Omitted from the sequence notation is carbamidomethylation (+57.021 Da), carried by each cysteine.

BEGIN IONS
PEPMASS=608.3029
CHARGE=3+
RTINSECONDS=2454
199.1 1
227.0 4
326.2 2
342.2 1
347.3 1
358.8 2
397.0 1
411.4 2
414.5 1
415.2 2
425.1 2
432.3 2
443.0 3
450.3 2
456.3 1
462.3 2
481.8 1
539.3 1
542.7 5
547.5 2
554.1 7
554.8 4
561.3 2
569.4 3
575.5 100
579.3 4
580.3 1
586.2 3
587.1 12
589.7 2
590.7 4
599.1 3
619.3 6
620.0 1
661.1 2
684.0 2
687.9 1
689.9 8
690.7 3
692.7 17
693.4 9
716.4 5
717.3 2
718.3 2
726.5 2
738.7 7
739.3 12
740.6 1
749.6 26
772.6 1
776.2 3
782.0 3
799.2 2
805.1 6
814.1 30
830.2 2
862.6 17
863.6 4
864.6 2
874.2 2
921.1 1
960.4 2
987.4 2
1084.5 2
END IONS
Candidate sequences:
#1 VPELFGSMVFHEGVM(ox)K: 99%
PTMs: oxidation on M15
Chemical formula: C83H127N19O23S2
Calculated monoisotopic mass: 1821.8794 Da
Mass error: +4.1 ppm
Share of listed intensity explained: 61%
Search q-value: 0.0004
From protein: Glutamine synthetase (glnA_1, A0A136WDX0)
Residues: 5-20
Residues whose order the peaks leave open: S7-F10, E12-K16
Fragment annotation: y15+++ 575.5 | y14++ 814.1 | y13++ 749.6 | y12++ 692.7 | y15++ 862.6 | y14-H2O++ 805.1 | y11++ 619.3 | y6 716.4 | y10++ 590.7 | y5 579.3 | b5 586.2 | y5-H2O 561.3 | y6++ 358.8 | y6 iso1 717.3 | y5 iso1 580.3

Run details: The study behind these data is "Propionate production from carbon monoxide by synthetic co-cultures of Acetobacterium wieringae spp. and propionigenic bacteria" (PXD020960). Species in the dataset: Acetobacterium wieringae and Anaerotignum neopropionicum DSM 3847. Conditions of this sample: strain: Acetobacterium wieringae strain JM + Anaerotignum neopropionicum DSM 3847; material: cell pellet; treatment: carbon monoxide with 20 mM acetate; medium: basal medium with 1 mM formate, 0.1 g/L yeast extract, 20 mM acetate, CO/N2/CO2 (50:30:20) headspace; time: day 15; extract: SDS lysate, in-gel trypsin digest; fraction: gel slice 1. Digestion protease: trypsin. Mass spectrometer LTQ Orbitrap, fragmentation CID. Fragment m/z values are accurate only to about 0.5.